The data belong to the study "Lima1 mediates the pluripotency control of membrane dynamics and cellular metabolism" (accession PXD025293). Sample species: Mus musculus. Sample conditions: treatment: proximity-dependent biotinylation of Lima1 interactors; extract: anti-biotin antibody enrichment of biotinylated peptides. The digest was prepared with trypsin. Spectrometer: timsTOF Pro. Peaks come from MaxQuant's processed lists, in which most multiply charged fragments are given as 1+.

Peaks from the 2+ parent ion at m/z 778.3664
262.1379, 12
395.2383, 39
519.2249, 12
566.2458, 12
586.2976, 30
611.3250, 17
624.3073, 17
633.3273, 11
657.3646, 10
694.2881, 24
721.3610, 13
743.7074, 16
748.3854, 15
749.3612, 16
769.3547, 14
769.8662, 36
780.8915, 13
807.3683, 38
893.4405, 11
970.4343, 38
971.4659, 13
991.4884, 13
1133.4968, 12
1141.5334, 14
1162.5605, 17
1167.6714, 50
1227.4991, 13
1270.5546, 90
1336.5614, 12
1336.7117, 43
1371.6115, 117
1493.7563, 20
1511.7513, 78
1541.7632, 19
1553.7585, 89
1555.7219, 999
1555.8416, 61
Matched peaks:
  262.1379 y2+
  694.2881 y6+
  807.3683 y7+
  970.4343 y8+
  1133.4968 y9+
  1270.5546 y10+
  1371.6115 y11+
  586.2976 b5+
  749.3612 b6+
  991.4884 b8+
  721.3610 a6+
  769.3547 parent-H2O++
  1555.7219 parent+
Interpretation: AITHYYIETSDDK
Estimated confidence: 99%
Elemental formula: C69H102N16O25
Mass error: -1.3 ppm
Intensity explained: 69%
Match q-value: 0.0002
Source protein: FHF complex subunit HOOK interacting protein 2A (Fhip2a, Q8CDM8)
Location: 32-44